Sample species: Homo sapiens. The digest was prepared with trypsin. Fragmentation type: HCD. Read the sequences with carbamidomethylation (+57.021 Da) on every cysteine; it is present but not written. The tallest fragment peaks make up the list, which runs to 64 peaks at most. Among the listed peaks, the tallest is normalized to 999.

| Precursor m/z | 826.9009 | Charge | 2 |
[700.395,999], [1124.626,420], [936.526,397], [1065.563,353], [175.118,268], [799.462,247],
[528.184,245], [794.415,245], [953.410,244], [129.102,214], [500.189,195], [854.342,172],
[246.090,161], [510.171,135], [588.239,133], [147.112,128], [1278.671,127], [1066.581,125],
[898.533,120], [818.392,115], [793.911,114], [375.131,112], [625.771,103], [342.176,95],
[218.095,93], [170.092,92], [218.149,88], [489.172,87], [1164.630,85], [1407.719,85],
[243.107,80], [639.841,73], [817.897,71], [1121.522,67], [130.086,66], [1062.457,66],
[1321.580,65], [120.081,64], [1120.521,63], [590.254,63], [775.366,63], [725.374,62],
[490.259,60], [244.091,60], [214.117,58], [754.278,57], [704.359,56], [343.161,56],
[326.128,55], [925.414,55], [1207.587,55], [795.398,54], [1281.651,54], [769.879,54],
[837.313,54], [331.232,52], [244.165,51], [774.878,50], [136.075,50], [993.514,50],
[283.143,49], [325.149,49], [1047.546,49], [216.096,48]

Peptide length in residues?
It has 14 residues.

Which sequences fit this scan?
1) NMQ[Deamidated]NVEHVPLSLDR	high

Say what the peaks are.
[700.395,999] y6, [1124.626,420] ?, [936.526,397] y8, [1065.563,353] y9, [175.118,268] y1, [799.462,247] y7,
[528.184,245] ?, [794.415,245] ?, [953.410,244] b8, [129.102,214] ?, [500.189,195] ?, [854.342,172] b7,
[246.090,161] b2, [510.171,135] ?, [588.239,133] b5, [147.112,128] ?, [1278.671,127] y11, [1066.581,125] ?,
[898.533,120] ?, [818.392,115] parent-NH3^2, [793.911,114] ?, [375.131,112] b3, [625.771,103] ?, [342.176,95] ?,
[218.095,93] a2, [170.092,92] ?, [218.149,88] ?, [489.172,87] b4, [1164.630,85] y10, [1407.719,85] y12,
[243.107,80] ?, [639.841,73] y11^2, [817.897,71] parent-H2O^2, [1121.522,67] ?, [130.086,66] ?, [1062.457,66] ?,
[1321.580,65] ?, [120.081,64] ?, [1120.521,63] ?, [590.254,63] ?, [775.366,63] ?, [725.374,62] ?,
[490.259,60] y4, [244.091,60] int Q[Deamidated]N, [214.117,58] int NV, [754.278,57] ?, [704.359,56] y12^2, [343.161,56] int Q[Deamidated]NV,
[326.128,55] ?, [925.414,55] a8, [1207.587,55] ?, [795.398,54] ?, [1281.651,54] ?, [769.879,54] y13^2,
[837.313,54] b7-NH3, [331.232,52] ?, [244.165,51] ?, [774.878,50] ?, [136.075,50] ?, [993.514,50] ?,
[283.143,49] ?, [325.149,49] ?, [1047.546,49] y9-H2O, [216.096,48] int Q[Deamidated]N-CO